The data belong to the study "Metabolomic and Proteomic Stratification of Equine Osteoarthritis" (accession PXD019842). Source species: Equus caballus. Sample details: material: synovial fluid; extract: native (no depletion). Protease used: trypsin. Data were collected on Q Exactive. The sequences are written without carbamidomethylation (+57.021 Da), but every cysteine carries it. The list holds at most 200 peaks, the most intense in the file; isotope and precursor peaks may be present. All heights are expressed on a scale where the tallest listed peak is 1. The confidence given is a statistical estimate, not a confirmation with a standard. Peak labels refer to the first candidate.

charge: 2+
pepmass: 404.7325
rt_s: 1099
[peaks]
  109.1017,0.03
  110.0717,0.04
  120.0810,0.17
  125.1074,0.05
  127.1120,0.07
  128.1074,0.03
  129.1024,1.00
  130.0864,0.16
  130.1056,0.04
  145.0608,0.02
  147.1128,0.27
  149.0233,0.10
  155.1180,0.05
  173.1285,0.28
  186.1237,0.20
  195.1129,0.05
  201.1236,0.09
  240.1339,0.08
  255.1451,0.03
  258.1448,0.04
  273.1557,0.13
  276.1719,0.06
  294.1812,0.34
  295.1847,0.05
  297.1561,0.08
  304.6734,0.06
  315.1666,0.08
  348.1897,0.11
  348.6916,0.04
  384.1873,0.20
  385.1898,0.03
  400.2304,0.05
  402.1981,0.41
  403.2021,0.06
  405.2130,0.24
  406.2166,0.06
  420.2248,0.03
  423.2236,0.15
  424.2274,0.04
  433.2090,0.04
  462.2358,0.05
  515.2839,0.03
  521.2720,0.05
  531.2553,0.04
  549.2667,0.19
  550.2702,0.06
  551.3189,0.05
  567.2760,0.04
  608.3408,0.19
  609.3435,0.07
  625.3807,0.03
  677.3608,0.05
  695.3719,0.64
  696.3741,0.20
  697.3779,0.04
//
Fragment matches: y1 = 147.1128, y2 = 294.1812, y3 = 423.2236, y4 = 551.3189, y5 = 608.3408, y5^2 = 304.6734, y6 = 695.3719, y6^2 = 348.1897, b2 = 201.1236, b3 = 258.1448, b5 = 515.2839, y1-H2O = 129.1024, y1-NH3 = 130.0864, y2-H2O = 276.1719, y3-H2O = 405.2130, y6-H2O = 677.3608, b3-H2O = 240.1339, a2 = 173.1285, int. SG = 145.0608, int. GK = 186.1237, int. SGK-H2O = 255.1451, int. SGK = 273.1557, int. GKE-H2O = 297.1561, int. GKE = 315.1666, int. SGKE = 402.1981, int. GKEF = 462.2358, immonium F = 120.0810, y1-H2O+i = 130.1056, y2+i = 295.1847, y6^2+i = 348.6916, int. SGKE+i = 403.2021, y3-H2O+i = 406.2166, y3+i = 424.2274, y5+i = 609.3435, y6+i = 696.3741, y6+2i = 697.3779
Candidate: LSGKEFK [almost certain]
Mods: none
Cleavages seen: 6 of 6
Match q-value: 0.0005
Neutral mass: 807.450 Da
Cleavage: one end was not made by the enzyme
Residues whose order the peaks leave open: none